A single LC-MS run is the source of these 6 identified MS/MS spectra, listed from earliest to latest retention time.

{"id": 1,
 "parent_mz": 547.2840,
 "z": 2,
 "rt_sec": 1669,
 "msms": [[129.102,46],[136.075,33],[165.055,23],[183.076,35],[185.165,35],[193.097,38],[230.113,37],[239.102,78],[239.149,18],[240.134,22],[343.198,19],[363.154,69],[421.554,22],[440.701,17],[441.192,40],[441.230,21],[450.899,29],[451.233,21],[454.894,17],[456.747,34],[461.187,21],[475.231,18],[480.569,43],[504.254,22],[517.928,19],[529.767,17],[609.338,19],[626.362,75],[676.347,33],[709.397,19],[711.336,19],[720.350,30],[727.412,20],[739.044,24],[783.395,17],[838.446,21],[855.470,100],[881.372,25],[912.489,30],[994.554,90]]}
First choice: KQQLQTQGY 99%
Modified residues: none | Precursor mass error: -2.7 ppm | Bond coverage: 4 of 8 | Neutral mass: 1092.553 Da
Peaks accounted for: immonium Y = 136.075, y2 = 239.102, b2-18 = 239.149, b2-17 = 240.134, int LQT = 343.198, b8(2+) = 456.747, b5-17 = 609.338, b5 = 626.362, b6-18 = 709.397, b6 = 727.412, b7-17 = 838.446, b7 = 855.470, b8 = 912.489

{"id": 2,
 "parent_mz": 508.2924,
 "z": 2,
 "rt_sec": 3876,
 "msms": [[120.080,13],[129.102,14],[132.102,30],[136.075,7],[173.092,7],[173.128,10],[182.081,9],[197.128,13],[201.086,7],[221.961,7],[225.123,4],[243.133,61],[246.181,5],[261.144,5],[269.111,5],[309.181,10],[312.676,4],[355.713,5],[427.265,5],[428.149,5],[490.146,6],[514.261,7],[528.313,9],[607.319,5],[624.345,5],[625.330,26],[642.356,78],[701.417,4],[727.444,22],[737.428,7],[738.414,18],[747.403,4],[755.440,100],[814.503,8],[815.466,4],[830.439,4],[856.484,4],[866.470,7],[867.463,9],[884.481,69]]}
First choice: KLNATNIEL 99%
Modified residues: none | Precursor mass error: -0.7 ppm | Bond coverage: 5 of 8 | Neutral mass: 1014.570 Da
Peaks accounted for: y1 = 132.102, int AT = 173.092, y2-18 = 243.133, y2 = 261.144, b6-18(2+) = 312.676, b4 = 427.265, b5 = 528.313, b6-18 = 624.345, b6-17 = 625.330, b6 = 642.356, a7 = 727.444, b7-18 = 737.428, b7-17 = 738.414, b7 = 755.440, a8 = 856.484, b8-18 = 866.470, b8-17 = 867.463, b8 = 884.481

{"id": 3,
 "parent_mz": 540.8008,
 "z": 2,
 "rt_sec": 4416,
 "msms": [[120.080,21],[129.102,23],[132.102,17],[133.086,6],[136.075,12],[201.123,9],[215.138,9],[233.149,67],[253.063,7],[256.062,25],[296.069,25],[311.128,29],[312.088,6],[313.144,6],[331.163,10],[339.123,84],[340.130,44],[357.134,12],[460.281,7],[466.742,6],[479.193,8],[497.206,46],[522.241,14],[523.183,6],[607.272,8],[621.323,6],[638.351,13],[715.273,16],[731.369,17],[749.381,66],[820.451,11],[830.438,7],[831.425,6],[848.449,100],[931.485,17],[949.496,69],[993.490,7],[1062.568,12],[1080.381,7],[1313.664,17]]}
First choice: KLTDYQVTL 98%
Modified residues: none | Precursor mass error: +0.7 ppm | Bond coverage: 4 of 8 | Neutral mass: 1079.587 Da
Peaks accounted for: y1 = 132.102, immonium Y = 136.075, int VT = 201.123, y2-18 = 215.138, y2 = 233.149, b8-17(2+) = 466.742, b5 = 621.323, b6-18 = 731.369, b6 = 749.381, a7 = 820.451, b7-18 = 830.438, b7-17 = 831.425, b7 = 848.449, b8-18 = 931.485, b8 = 949.496

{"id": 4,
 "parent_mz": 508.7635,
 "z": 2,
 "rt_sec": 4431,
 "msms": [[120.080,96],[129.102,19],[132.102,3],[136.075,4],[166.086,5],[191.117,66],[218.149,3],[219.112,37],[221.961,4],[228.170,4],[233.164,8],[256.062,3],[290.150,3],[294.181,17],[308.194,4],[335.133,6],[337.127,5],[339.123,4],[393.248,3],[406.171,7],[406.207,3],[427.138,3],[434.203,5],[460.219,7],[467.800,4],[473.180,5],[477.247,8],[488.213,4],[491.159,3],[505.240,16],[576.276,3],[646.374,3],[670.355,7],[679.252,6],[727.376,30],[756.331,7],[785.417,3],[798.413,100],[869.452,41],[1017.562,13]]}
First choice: FAAGYNVKF 99%
Modified residues: none | Precursor mass error: -0.3 ppm | Bond coverage: 7 of 8 | Neutral mass: 1015.512 Da
Peaks accounted for: immonium F = 120.080, immonium Y = 136.075, y1 = 166.086, a2 = 191.117, b2 = 219.112, int VK = 228.170, b3 = 290.150, y2 = 294.181, int GYN = 335.133, y3 = 393.248, int AGYN = 406.171, int GYNV = 434.203, y5 = 670.355, y6 = 727.376, y7 = 798.413, y8 = 869.452

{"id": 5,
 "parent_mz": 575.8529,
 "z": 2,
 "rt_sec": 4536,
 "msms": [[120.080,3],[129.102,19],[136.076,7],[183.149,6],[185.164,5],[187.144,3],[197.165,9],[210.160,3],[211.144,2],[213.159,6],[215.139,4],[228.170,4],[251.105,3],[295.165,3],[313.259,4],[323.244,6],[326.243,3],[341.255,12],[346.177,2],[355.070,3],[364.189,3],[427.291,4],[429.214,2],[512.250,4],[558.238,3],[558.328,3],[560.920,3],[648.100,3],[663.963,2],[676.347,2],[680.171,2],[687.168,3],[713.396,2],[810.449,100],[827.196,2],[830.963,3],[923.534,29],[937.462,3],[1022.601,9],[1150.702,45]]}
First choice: KVIPYVRYL 99%
Modified residues: none | Precursor mass error: +0.2 ppm | Bond coverage: 5 of 8 | Neutral mass: 1149.691 Da
Peaks accounted for: immonium Y = 136.076, int VI-28 = 185.164, b2-18 = 210.160, b2-17 = 211.144, int VI = 213.159, b2 = 228.170, y2 = 295.165, a3 = 313.259, b3-18 = 323.244, b3 = 341.255, y5 = 713.396, y6 = 810.449, y7 = 923.534, y8 = 1022.601, parent = 1150.702

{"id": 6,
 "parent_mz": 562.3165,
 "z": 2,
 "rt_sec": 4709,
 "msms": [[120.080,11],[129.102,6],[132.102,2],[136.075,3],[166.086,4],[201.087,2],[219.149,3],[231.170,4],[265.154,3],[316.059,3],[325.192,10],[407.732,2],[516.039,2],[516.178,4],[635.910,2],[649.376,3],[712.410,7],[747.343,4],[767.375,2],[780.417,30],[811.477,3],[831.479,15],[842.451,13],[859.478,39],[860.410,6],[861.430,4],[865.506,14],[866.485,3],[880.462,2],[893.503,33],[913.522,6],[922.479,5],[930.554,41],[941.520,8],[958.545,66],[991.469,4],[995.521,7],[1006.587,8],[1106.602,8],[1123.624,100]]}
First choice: KERIGQFVF 99%
Modified residues: none | Precursor mass error: -0.1 ppm | Bond coverage: 5 of 8 | Neutral mass: 1122.618 Da
Peaks accounted for: immonium F = 120.080, y1 = 166.086, y2 = 265.154, b6 = 712.410, a7 = 831.479, b7-17 = 842.451, b7 = 859.478, y7 = 866.485, a8 = 930.554, b8-17 = 941.520, b8 = 958.545, y8 = 995.521, parent = 1123.624

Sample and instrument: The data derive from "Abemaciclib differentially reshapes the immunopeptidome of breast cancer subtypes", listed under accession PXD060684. This one is from Homo sapiens. The study examines how the CDK4/6 inhibitor abemaciclib remodels the MHC class I immunopeptidome of breast cancer cells. This dataset covers HR+ CAMA-1 cells treated with abemaciclib or DMSO vehicle, with MHC-I associated peptides analysed by label-free LC-MS/MS. Sample details: strain: CAMA-1; material: cell line; health: breast adenocarcinoma (HR+); treatment: abemaciclib. Keep in mind that nobody digested this sample with a protease before measuring it. The measurements were made on LTQ FT.